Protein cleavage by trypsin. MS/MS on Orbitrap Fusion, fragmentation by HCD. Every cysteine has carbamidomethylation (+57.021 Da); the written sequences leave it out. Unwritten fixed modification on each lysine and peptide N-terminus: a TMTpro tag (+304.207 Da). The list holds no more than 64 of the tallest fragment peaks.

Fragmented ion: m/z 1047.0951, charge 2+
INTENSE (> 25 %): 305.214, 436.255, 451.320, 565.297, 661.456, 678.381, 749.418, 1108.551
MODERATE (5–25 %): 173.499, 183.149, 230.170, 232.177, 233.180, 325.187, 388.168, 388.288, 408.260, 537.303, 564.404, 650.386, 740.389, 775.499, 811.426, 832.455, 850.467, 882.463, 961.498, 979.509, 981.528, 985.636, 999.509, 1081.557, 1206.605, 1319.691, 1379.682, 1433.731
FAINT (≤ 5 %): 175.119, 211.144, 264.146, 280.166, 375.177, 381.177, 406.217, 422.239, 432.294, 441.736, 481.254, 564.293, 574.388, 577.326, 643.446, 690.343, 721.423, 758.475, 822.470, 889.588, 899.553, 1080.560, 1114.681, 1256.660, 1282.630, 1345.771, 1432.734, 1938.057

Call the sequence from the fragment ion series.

Converting the precursor at m/z 1047.0951 (2+) to neutral mass gives 2092.176 Da.

y series, C-terminal residue first, counted from water plus a proton (19.018):
y1 451.320: +432.302 = K(+304.21)
y2 564.404: +113.084 = L/I
y3 661.456: +97.052 = P
y4 775.499: +114.043 = N
y6 985.636: +210.137 = a gap that may be L/I + P (this step gives no order)
y7 1114.681: +129.045 = E
Step from the final y ion to the whole peptide (MH+): 978.50 = a gap of unknown composition

b ladder from the N-terminus, baseline proton = 1.007:
b1 436.255: +435.248 = M with the terminal +304.21
b2 565.297: +129.042 = E
b3 678.381: +113.084 = L/I
b4 749.418: +71.037 = A
b5 850.467: +101.049 = T
b6 979.509: +129.042 = E
b7 1108.551: +129.042 = E
b ion 1432.734: +324.183 = a gap of unknown composition
Whole peptide (MH+, less water) minus the last b ion: 642.44 = a gap of unknown composition

Partial sequence: MELATEE{210.137}NPLK. L = Leu or Ile.

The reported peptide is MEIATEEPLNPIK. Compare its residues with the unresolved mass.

210.137 = PL (calculated 210.137)
The whole peptide comes to 2092.174 Da, against 2092.176 measured.

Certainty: 99%
Assigned peaks:
661.456 y3+
451.320 y1+
565.297 b2+
678.381 b3+
1108.551 b7+
436.255 b1+
749.418 b4+
305.214 whole tag
979.509 b6+
985.636 y6+
775.499 y4+
325.187 int. PLN
850.467 b5+
408.260 a1+
650.386 a3+
183.149 int. PL-CO
961.498 b6-H2O+
537.303 a2+
564.404 y2+
832.455 b5-H2O+
1114.681 y7+
758.475 y4-NH3+
1432.734 b10+
422.239 int. PLNP
721.423 a4+
211.144 int. PL
822.470 a5+
1080.560 a7+
643.446 y3-H2O+